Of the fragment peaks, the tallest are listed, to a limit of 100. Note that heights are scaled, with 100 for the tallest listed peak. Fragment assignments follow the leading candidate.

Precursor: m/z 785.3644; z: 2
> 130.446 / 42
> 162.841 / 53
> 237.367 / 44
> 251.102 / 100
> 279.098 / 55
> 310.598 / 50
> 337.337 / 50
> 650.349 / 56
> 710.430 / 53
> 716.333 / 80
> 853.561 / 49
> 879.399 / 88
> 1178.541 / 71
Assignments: a2+ at 251.102 | y7+ at 879.399 | y6+ at 716.333 | y9+ at 1178.541 | b2+ at 279.098
ID: DYLEK(+42.01)YYSFGSR
Conf.: 0.90
PTMs: acetylation on K5 | Elemental formula: C73H100N16O23 | Intensity explained: 50% | Backbone bonds with an ion: 4 of 11 | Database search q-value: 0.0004 | Protein: Nicotinamide N-methyltransferase (Nnmt, O55239) | Protein positions: 19-30 | Neutral mass: 1568.714 Da | Residues whose order the peaks leave open: D1-Y2, E4-K5, Y7-R12

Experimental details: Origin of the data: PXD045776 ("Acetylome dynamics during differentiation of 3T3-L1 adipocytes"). The material is from Mus musculus. Conditions of this sample: strain: 3T3-L1; material: differentiating adipocyte cells; extract: acetyl-lysine peptide immunoaffinity enrichment. enzyme=trypsin. Source instrument: Q Exactive HF.